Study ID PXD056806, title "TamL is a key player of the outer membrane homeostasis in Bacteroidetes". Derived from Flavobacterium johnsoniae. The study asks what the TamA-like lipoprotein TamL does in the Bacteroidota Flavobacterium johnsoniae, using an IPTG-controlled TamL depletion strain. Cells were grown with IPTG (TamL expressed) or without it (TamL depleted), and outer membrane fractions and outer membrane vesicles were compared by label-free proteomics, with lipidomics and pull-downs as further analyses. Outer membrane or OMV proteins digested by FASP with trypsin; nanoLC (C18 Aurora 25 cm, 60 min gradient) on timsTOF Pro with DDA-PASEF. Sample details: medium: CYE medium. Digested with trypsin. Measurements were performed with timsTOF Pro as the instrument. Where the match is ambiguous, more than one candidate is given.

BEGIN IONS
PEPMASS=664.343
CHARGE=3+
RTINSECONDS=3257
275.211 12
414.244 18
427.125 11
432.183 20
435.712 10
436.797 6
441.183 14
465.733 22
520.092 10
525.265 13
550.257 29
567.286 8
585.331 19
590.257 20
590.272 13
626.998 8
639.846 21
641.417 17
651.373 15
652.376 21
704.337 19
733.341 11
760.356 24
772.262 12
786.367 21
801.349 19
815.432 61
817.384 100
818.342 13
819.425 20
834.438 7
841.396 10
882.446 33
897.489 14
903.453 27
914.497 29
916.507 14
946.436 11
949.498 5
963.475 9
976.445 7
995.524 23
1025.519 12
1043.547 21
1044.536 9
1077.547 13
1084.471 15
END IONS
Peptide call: NIKGGDYSLEVETFYKK (probable)
Share of listed intensity explained: 38%
Cleavages seen: 6 of 16
Protein match: isocitrate dehydrogenase (NADP(+)) (SAMN05444388_10680, A0A1M5PWA5)
Location: 568-584
Observed mass: 1990.007 Da
Order not shown by the fragments: N1-I2, K3-L9, E12-T13, F14-Y15
Annotation:
y2: 275.21
b9-H2O(2+): 465.73
b6-H2O: 567.29
y4: 585.33
y6: 815.43
b8-H2O: 817.38
y15(2+): 882.45
y7-NH3: 897.49
y7: 914.50
y8-H2O: 1025.52
y8: 1043.55